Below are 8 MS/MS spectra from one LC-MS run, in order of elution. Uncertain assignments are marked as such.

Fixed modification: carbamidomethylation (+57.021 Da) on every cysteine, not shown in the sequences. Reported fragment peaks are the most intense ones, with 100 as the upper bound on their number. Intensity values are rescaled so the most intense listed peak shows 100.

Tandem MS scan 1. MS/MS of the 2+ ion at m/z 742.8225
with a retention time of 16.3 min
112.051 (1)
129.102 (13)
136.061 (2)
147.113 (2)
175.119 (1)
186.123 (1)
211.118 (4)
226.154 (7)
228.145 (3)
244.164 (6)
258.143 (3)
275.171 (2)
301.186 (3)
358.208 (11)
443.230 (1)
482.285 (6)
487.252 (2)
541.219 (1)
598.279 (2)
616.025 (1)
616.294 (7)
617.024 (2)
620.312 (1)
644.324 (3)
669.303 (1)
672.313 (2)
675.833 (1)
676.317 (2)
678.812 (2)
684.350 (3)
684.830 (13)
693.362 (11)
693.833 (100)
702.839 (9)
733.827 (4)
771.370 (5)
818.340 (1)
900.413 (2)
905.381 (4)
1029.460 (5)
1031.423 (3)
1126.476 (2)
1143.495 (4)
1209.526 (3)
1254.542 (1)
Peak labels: [(147.113, "y1"), (244.164, "y2"), (301.186, "y3"), (358.208, "y4"), (487.252, "y5"), (616.294, "y6"), (905.381, "y9"), (228.145, "b2"), (129.102, "y1-H2O"), (226.154, "y2-H2O"), (598.279, "y6-H2O"), (1031.423, "y11-H3PO4"), (211.118, "b2-NH3"), (482.285, "b5-H3PO4"), (771.370, "b8-H3PO4"), (900.413, "b9-H3PO4"), (1029.460, "b10-H3PO4"), (1143.495, "b12-H3PO4"), (693.833, "parent-H3PO4 2+"), (186.123, "internal-KG")]
Shortlist:
#1 ARKGS[Phospho]SSDEEGGPK | 0.98
Calculated mass: 1483.6304 Da; Precursor mass error: +0.0 ppm; Cleavages seen: 8 of 13

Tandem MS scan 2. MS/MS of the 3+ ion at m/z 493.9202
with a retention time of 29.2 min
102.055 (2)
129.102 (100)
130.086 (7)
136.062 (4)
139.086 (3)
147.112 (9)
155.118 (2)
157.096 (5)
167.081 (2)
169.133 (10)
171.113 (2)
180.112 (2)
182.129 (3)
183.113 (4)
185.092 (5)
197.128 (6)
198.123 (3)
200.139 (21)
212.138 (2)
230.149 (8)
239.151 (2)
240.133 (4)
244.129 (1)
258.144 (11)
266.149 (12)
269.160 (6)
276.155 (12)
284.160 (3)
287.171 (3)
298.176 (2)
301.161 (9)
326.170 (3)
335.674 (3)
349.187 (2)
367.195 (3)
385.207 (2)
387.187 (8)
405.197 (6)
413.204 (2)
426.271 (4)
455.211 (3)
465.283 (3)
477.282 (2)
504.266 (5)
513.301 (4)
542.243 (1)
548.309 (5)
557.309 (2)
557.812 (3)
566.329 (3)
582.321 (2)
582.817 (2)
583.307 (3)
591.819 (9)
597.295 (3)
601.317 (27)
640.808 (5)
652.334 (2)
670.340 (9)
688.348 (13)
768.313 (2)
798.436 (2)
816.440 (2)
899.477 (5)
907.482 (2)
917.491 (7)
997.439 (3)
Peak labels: [(147.112, "y1"), (276.155, "y2"), (405.197, "y3"), (504.266, "y4"), (601.317, "y5"), (301.161, "y5 2+"), (688.348, "y6"), (816.440, "y7"), (917.491, "y8"), (557.309, "y10 2+"), (640.808, "y11 2+"), (200.139, "b2"), (129.102, "y1-H2O"), (130.086, "y1-NH3"), (258.144, "y2-H2O"), (387.187, "y3-H2O"), (583.307, "y5-H2O"), (670.340, "y6-H2O"), (335.674, "y6-H2O 2+"), (798.436, "y7-H2O"), (899.477, "y8-H2O"), (548.309, "y10-H2O 2+"), (591.819, "y11-H3PO4 2+"), (182.129, "b2-H2O"), (183.113, "b2-NH3"), (269.160, "b3-H3PO4"), (465.283, "b5-H3PO4"), (566.329, "b6-H3PO4"), (157.096, "internal-SP-CO"), (167.081, "internal-SP-H2O"), (169.133, "internal-PV-CO"), (185.092, "internal-SP"), (197.128, "internal-PV"), (212.138, "internal-TK-H2O"), (230.149, "internal-TK"), (266.149, "internal-SPV-H2O"), (284.160, "internal-SPV"), (298.176, "internal-PVT"), (326.170, "internal-PVE"), (413.204, "internal-SPVE"), (426.271, "internal-PVTK"), (455.211, "internal-PVEE"), (513.301, "internal-PVTKS"), (102.055, "immonium E"), (557.812, "y10 2+ isotope")]
Shortlist:
#1 AKS[Phospho]PVTKSPVEEK | 0.70
#2 AKSPVTKS[Phospho]PVEEK | 0.20
#3 AKSPVT[Phospho]KSPVEEK | 0.05

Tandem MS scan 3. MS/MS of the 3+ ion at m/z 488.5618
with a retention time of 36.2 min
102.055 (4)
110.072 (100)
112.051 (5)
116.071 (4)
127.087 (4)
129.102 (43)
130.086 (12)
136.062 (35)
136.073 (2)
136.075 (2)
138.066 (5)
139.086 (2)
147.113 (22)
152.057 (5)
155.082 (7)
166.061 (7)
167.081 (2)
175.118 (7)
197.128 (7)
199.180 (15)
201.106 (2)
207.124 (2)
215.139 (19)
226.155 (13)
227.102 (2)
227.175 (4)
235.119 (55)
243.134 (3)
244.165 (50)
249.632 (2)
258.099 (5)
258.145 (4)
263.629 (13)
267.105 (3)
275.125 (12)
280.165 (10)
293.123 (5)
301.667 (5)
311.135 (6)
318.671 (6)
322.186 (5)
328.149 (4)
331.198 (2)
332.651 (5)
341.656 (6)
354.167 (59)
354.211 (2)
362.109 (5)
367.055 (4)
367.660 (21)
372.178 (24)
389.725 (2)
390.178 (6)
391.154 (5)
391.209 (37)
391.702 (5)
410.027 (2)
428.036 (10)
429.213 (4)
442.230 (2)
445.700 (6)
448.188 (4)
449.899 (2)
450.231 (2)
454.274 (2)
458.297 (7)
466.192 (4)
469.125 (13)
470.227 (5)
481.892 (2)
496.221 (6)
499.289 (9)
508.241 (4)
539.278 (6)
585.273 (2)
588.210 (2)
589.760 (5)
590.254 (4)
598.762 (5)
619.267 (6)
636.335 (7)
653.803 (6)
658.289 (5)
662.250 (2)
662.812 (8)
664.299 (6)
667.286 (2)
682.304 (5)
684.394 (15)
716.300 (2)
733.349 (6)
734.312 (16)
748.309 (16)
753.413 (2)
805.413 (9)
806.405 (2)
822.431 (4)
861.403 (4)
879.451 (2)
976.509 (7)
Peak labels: [(147.113, "y1"), (244.165, "y2"), (458.297, "y4"), (684.394, "y6"), (235.119, "b2"), (372.178, "b3"), (263.629, "b5 2+"), (129.102, "y1-H2O"), (130.086, "y1-NH3"), (226.155, "y2-H2O"), (753.413, "y7-H3PO4"), (354.167, "b3-H2O"), (508.241, "b5-H2O"), (682.304, "b7-H3PO4"), (341.656, "b7-H3PO4 2+"), (207.124, "a2"), (127.087, "internal-PG-CO"), (155.082, "internal-PG"), (197.128, "internal-TL-H2O"), (215.139, "internal-TL"), (227.102, "internal-PE"), (328.149, "internal-PET"), (102.055, "immonium E"), (110.072, "immonium H")]
Shortlist:
#1 HPHPGSS[Phospho]PETLPK | 0.60
#2 HPHPGS[Phospho]SPETLPK | 0.40
From protein: Coiled-coil domain containing 85A (CCDC85A, A0A1D5QUR1)

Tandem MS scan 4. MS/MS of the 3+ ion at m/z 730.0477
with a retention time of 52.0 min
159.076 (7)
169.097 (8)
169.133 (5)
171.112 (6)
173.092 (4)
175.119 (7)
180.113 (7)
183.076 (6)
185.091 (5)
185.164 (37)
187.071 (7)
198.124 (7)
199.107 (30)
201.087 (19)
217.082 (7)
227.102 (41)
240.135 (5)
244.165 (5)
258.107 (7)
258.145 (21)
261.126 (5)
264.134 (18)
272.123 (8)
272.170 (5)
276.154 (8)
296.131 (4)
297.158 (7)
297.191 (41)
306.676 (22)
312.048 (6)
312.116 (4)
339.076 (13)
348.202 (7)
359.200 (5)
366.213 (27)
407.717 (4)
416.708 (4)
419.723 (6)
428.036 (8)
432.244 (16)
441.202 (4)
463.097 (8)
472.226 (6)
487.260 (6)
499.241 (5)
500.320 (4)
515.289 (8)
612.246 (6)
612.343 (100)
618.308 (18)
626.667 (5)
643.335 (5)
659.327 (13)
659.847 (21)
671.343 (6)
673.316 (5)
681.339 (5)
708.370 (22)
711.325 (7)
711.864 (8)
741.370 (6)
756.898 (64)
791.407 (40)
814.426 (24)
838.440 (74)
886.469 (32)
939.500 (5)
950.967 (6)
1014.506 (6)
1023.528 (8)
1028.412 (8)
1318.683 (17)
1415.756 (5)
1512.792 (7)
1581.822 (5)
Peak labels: [(175.119, "y1"), (359.200, "y3"), (487.260, "y5"), (886.469, "y9"), (1023.528, "y10"), (1318.683, "y13"), (659.847, "y13 2+"), (1415.756, "y14"), (708.370, "y14 2+"), (1512.792, "y15"), (756.898, "y15 2+"), (659.327, "y19 3+"), (1581.822, "y16-H3PO4"), (791.407, "y16-H3PO4 2+"), (939.500, "y19-H3PO4 2+"), (671.343, "b13-H2O 2+"), (185.164, "a2"), (297.191, "internal-PAK")]
Shortlist:
#1 VIPAKS[Phospho]PPPPTHGTQLGAPSR | 0.99
Calculated mass: 2187.1202 Da; Precursor mass error: +0.5 ppm; Cleavages seen: 9 of 20

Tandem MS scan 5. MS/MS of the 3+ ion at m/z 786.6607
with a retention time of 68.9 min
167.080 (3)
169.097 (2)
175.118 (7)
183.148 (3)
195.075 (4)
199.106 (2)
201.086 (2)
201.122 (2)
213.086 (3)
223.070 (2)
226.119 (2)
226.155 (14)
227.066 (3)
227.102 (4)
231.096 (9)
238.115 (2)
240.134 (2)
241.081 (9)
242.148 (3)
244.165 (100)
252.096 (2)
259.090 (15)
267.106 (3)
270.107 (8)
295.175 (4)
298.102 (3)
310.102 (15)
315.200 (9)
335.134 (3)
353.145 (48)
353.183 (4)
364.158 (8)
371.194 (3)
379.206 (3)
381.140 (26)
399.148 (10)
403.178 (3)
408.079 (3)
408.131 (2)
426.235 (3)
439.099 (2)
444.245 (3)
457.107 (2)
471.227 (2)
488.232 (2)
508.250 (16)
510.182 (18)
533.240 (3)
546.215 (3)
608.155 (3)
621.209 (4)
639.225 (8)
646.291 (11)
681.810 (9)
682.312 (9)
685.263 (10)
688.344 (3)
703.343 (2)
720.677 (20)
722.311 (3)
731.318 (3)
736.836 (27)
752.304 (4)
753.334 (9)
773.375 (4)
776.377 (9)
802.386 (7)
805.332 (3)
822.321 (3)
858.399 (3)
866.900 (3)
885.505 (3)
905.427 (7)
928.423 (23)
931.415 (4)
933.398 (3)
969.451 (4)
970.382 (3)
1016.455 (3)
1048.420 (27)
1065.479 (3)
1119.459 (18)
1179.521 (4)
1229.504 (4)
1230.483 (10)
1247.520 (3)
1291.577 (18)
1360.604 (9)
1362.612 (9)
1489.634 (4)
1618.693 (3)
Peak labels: [(244.165, "y2"), (488.232, "y4"), (928.423, "y8"), (1065.479, "y9"), (533.240, "y9 2+"), (1291.577, "y11"), (646.291, "y11 2+"), (1362.612, "y12"), (681.810, "y12 2+"), (802.386, "y14 2+"), (866.900, "y15 2+"), (931.415, "y16 2+"), (259.090, "b2"), (226.155, "y2-H2O"), (736.836, "y13-H2O 2+"), (241.081, "b2-H2O"), (408.079, "b3-H2O"), (399.148, "b4-H3PO4"), (608.155, "b5-H2O"), (231.096, "a2"), (353.183, "internal-ELQ-H2O"), (364.158, "internal-PEH"), (371.194, "internal-ELQ"), (685.263, "internal-PDEVED"), (682.312, "y12 2+ isotope")]
Shortlist:
#1 EES[Phospho]AEELQAPEHPDEVEDPK | 0.99
Calculated mass: 2356.9584 Da; Precursor mass error: +0.8 ppm; Cleavages seen: 10 of 19; From protein: Small acidic protein (C14H11orf58, F6W3H8)

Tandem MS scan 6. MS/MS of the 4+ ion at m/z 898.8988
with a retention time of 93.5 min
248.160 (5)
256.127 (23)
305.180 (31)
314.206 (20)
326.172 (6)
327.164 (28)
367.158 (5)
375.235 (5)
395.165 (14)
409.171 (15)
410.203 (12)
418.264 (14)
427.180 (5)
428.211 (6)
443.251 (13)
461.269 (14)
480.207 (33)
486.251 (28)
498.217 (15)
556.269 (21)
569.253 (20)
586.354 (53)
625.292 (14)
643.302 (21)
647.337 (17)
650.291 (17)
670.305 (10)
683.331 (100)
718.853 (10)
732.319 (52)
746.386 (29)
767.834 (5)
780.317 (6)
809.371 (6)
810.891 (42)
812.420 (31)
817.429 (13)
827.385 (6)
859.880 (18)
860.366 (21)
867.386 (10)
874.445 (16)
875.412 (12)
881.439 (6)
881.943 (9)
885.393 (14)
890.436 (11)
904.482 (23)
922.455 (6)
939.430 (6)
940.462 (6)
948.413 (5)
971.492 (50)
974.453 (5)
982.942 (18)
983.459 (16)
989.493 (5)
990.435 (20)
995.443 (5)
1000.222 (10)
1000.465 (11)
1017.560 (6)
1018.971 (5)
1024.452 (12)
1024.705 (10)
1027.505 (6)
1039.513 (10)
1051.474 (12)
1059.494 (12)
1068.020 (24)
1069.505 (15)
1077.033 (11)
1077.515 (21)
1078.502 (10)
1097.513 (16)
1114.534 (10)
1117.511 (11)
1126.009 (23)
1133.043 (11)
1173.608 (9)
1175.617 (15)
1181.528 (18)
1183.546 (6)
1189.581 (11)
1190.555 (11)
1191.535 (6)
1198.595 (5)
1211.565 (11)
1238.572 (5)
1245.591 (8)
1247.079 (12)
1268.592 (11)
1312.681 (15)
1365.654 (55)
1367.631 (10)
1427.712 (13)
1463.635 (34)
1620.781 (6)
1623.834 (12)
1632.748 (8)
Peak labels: [(248.160, "y2"), (305.180, "y3"), (418.264, "y4"), (586.354, "y6"), (746.386, "y7"), (817.429, "y8"), (874.445, "y9"), (971.492, "y10"), (486.251, "y10 2+"), (1463.635, "y16"), (732.319, "y16 2+"), (767.834, "y17 2+"), (859.880, "y19 2+"), (427.180, "b4"), (498.217, "b5"), (569.253, "b6"), (670.305, "b7"), (885.393, "b9"), (1211.565, "y14-H3PO4"), (1268.592, "y15-H3PO4"), (1365.654, "y16-H3PO4"), (683.331, "y16-H3PO4 2+"), (718.853, "y17-H3PO4 2+"), (1620.781, "y19-H3PO4"), (810.891, "y19-H3PO4 2+"), (875.412, "y20-H3PO4 2+"), (939.430, "y22-H3PO4 2+"), (982.942, "y23-H3PO4 2+"), (409.171, "b4-H2O"), (480.207, "b5-H2O"), (867.386, "b9-H2O"), (1051.474, "b11-H2O"), (256.127, "internal-PSA"), (327.164, "internal-PSAA"), (410.203, "internal-PSAPG"), (428.211, "internal-PSAAT"), (556.269, "internal-PSAATQ")]
Shortlist:
#1 [Acetyl]-AEPSAATQSPSISSSSSGAEPSAPGGGGS[Phospho]PGACPALGTK | 0.99
Calculated mass: 3591.5672 Da; Precursor mass error: -0.3 ppm; Cleavages seen: 16 of 38

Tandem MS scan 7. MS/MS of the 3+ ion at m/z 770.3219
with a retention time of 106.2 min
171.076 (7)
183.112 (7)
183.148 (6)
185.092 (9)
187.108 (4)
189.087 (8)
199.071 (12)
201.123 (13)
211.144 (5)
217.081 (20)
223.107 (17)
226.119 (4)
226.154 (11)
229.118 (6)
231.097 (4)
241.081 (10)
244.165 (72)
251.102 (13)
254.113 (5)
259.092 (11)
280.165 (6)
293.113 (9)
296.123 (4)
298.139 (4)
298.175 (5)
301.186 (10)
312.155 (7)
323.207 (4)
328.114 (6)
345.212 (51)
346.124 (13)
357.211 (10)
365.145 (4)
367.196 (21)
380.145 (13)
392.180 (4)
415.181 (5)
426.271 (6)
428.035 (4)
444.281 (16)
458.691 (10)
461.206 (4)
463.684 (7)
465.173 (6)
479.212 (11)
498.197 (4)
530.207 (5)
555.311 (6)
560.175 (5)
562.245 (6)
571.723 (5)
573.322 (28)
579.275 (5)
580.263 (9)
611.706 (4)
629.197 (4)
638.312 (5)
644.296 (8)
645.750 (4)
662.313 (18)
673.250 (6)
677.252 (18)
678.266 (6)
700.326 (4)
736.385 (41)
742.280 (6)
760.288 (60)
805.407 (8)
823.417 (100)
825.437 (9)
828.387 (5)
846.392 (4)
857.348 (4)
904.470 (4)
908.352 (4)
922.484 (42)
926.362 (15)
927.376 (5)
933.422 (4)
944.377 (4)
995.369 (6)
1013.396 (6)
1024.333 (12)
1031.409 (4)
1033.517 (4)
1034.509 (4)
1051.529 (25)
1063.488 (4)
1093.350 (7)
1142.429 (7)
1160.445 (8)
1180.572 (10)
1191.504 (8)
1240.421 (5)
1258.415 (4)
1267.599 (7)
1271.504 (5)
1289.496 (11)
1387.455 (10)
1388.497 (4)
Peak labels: [(244.165, "y2"), (345.212, "y3"), (444.281, "y4"), (573.322, "y5"), (736.385, "y6"), (823.417, "y7"), (922.484, "y8"), (1051.529, "y9"), (1180.572, "y10"), (1267.599, "y11"), (185.092, "b2"), (298.175, "b3"), (465.173, "b4"), (677.252, "b6"), (1258.415, "b11"), (1387.455, "b12"), (226.154, "y2-H2O"), (426.271, "y4-H2O"), (555.311, "y5-H2O"), (805.407, "y7-H2O"), (904.470, "y8-H2O"), (1033.517, "y9-H2O"), (1034.509, "y9-NH3"), (280.165, "b3-H2O"), (367.196, "b4-H3PO4"), (579.275, "b6-H3PO4"), (760.288, "b7-H3PO4"), (857.348, "b8-H3PO4"), (944.377, "b9-H3PO4"), (1024.333, "b9-H2O"), (1031.409, "b10-H3PO4"), (1160.445, "b11-H3PO4"), (1240.421, "b11-H2O"), (1289.496, "b12-H3PO4"), (183.112, "internal-VT-H2O"), (183.148, "internal-PL-CO"), (187.108, "internal-VS"), (189.087, "internal-SE-CO"), (199.071, "internal-SE-H2O"), (201.123, "internal-VT"), (211.144, "internal-PL"), (217.081, "internal-SE"), (223.107, "internal-SY-CO"), (229.118, "internal-EV"), (231.097, "internal-EE-CO"), (241.081, "internal-EE-H2O"), (251.102, "internal-SY"), (259.092, "internal-EE"), (293.113, "internal-YE"), (328.114, "internal-SEE-H2O"), (346.124, "internal-SEE"), (380.145, "internal-SYE"), (392.180, "internal-YEV"), (479.212, "internal-EVSY"), (530.207, "internal-PSSEE")]
Shortlist:
#1 SPLS[Phospho]PDT[Phospho]PSSEEVSYEVTPK | 0.95
Calculated mass: 2307.9437 Da; Precursor mass error: +0.1 ppm; Cleavages seen: 14 of 19

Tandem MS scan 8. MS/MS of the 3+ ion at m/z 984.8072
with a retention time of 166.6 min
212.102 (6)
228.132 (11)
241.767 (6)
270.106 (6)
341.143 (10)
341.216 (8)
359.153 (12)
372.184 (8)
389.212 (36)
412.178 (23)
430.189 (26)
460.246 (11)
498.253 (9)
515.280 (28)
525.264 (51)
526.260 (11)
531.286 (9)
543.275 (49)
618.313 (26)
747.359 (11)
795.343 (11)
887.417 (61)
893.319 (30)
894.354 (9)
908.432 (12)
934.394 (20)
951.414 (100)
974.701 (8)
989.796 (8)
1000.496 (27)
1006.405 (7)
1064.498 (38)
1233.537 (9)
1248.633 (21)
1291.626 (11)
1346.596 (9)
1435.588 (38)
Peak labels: [(389.212, "y3"), (460.246, "y4"), (531.286, "y5"), (618.313, "y6"), (747.359, "y7"), (951.414, "y9"), (1064.498, "y10"), (1291.626, "y12"), (908.432, "y25 3+"), (359.153, "b4"), (430.189, "b5"), (543.275, "b6"), (1435.588, "b14"), (372.184, "y3-NH3"), (887.417, "y9-CH4SO"), (934.394, "y9-NH3"), (1000.496, "y10-CH4SO"), (1248.633, "y24-H3PO4 2+"), (212.102, "b3-H2O"), (341.143, "b4-H2O"), (412.178, "b5-H2O"), (525.264, "b6-H2O"), (515.280, "a6"), (228.132, "internal-LN"), (270.106, "internal-PDG"), (341.216, "internal-ILN")]
Shortlist:
#1 AGTEALPDGLS[Phospho]VEDILNLLGM[Oxidation]ESAANQK | 0.90
Calculated mass: 2951.3835 Da; Precursor mass error: +5.5 ppm; Cleavages seen: 13 of 27

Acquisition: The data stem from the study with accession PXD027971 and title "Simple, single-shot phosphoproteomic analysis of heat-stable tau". The study's record names Macaca mulatta and Rattus norvegicus. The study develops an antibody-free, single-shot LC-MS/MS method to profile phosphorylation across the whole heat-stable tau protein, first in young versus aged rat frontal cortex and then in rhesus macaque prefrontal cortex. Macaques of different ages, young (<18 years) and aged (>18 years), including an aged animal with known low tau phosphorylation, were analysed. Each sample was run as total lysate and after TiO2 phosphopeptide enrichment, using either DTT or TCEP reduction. Experimental condition: material: dorsolateral prefrontal cortex; time: 7 years of age; age group: young; extract: heat-stable fraction, TiO2 phosphopeptide enrichment. Peptides were produced with trypsin as the protease. The mass spectrometer used for acquisition was Q Exactive.